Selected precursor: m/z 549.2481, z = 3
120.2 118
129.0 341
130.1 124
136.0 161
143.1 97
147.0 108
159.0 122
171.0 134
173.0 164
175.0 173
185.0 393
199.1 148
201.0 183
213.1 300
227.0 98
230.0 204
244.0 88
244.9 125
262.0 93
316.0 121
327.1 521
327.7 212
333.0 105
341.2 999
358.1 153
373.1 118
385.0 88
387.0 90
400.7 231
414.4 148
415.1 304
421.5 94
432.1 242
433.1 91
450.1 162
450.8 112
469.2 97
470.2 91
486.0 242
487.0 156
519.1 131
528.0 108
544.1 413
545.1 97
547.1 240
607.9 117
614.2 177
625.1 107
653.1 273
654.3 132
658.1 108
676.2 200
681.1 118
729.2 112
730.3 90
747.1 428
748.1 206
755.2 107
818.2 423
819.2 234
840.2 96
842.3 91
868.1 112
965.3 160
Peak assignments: 147.0 y1; 244.0 y2; 341.2 y3; 607.9 y11^2; 432.1 b3; 547.1 b4; 747.1 b6; 129.0 y1-H2O; 729.2 b6-H2O; 433.1 b3 isotope; 748.1 b6 isotope
First choice: [Acetyl]-MEEDSLEDSNLPPK
Assignment confidence: very high, 99%
Chemical formula: C68H108N16O29S
Matched intensity: 25%
From protein: Dynein regulatory complex protein 9 (IQCG, Q9H095)
Protein positions: 1-14
Precursor neutral mass: 1644.722 Da

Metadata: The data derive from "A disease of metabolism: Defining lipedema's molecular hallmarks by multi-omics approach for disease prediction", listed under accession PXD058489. Taxon: Homo sapiens. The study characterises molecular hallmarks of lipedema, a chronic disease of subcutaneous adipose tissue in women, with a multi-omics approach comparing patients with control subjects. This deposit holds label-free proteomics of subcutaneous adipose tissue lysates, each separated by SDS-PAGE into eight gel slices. Sample details: run type: fraction series; material: subcutaneous adipose tissue; fraction: gel slice 1. Protein cleavage by trypsin. Spectra were acquired on Orbitrap Fusion Lumos. Fragment m/z values are accurate only to about 0.5.